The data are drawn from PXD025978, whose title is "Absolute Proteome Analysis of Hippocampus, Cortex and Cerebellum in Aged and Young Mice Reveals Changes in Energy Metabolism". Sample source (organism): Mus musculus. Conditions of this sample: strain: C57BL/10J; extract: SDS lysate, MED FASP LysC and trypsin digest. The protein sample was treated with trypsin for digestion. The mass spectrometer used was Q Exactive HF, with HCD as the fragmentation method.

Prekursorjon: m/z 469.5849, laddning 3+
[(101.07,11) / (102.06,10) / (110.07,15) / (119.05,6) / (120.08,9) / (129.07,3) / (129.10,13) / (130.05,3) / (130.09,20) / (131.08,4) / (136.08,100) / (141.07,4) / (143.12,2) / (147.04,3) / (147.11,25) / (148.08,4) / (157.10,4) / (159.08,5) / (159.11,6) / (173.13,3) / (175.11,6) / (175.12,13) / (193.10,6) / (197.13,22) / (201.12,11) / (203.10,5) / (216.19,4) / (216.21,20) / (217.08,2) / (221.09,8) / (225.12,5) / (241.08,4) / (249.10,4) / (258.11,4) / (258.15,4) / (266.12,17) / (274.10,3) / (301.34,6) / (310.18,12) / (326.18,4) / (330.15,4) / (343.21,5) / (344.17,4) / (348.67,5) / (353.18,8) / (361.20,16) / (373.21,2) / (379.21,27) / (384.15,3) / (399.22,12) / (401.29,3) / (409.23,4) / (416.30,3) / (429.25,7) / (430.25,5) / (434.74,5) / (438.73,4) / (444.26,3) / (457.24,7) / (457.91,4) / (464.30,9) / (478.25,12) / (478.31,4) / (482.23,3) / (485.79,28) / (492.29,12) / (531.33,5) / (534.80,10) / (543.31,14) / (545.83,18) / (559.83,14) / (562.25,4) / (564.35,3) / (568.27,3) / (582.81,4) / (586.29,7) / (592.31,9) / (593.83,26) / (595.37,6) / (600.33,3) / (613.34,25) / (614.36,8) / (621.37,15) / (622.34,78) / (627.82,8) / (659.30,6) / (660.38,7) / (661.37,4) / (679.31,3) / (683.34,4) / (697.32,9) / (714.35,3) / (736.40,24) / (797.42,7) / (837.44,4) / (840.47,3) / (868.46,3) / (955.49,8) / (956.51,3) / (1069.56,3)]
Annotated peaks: 175.12 [y1 +R]; 444.26 [y4 +TPA]; 614.36 [y6 +GL]; 429.25 [y8++ +SR]; 485.79 [y9++ +L]; 543.31 [y10++ +D]; 593.83 [y11++ +T]; 622.34 [y12++ +G]; 221.09 [b2 +YG]; 326.18 [y3-NH3]; 840.47 [y8-NH3]; 534.80 [y10-NH3++]; 613.34 [y12-H2O++]; 193.10 [a2]; 274.10 [int GTD]; 136.08 [Imm-Y]
Peptide candidates:
- YGTDLSRGLTPAR | 0.99
Mods: none; Mass error: +1.1 ppm; Explained intensity: 35%; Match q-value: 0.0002; Protein: Sodium/potassium-transporting ATPase subunit alpha-1 (Atp1a1, Q8VDN2); Location: 55-67; Species: Mus musculus; Stretches of unproven order: S6-R7, G8-L9, T10-A12
Apparently also in the isolation window: HQLLEADISAHEDRLK (4+), giving 147.11 [y1]; 266.12 [b2]; 379.21 [b3]; 416.30 [y3]; 492.29 [b4]; 531.33 [y4]; 797.42 [y6]; 868.46 [y7]; 955.49 [y8]